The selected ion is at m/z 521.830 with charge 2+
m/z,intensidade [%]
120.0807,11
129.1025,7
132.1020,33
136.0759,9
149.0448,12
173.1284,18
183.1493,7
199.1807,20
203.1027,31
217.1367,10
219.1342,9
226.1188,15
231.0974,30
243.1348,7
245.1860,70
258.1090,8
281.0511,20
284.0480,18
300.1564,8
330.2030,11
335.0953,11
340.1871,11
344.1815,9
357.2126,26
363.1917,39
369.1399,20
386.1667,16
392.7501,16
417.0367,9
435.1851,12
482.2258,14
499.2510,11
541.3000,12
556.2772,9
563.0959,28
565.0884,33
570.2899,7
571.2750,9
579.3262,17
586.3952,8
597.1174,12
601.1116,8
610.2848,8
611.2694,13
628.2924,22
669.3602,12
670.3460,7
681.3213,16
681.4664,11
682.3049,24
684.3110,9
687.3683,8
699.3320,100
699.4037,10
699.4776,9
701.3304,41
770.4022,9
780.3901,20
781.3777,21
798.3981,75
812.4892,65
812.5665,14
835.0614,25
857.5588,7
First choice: TEILKNLVL
Chance of being right: 90%
Also possible: TEILKGGVLI (10%)
The fragments do not clearly separate these candidates.
Molecular formula: C48H87N11O14 | Calculated monoisotopic mass: 1041.6434 Da | Explained intensity: 17% | Backbone bonds with an ion: 6 of 8 | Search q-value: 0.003 | Order not shown by the fragments: T1-E2, K5-N6
Peaks accounted for (top candidate):
y1 132.1020
a2 203.1027
b2 231.0974
b3 344.1815
y5 586.3952
b6 699.4037
y6 699.4776
b7 812.4892
y7 812.5665

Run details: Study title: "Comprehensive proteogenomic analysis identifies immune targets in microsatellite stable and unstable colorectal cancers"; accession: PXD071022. Species of origin: Homo sapiens. HLA class I immunopeptidomics of primary colorectal tumours was combined with matched RNA-seq. The aim was to find tumour-associated and aberrantly expressed tumour-specific antigens, and to test whether microsatellite-stable tumours are antigen poor compared with microsatellite-unstable ones. Each tumour gave one immunoprecipitation, injected twice. Recorded for this sample: material: primary tumor tissue (colon); clinical group: colorectal adenocarcinoma; extract: HLA class I peptides (W6/32 immunoprecipitation). No protease was added before measurement. Acquisition instrument: Orbitrap Ascend.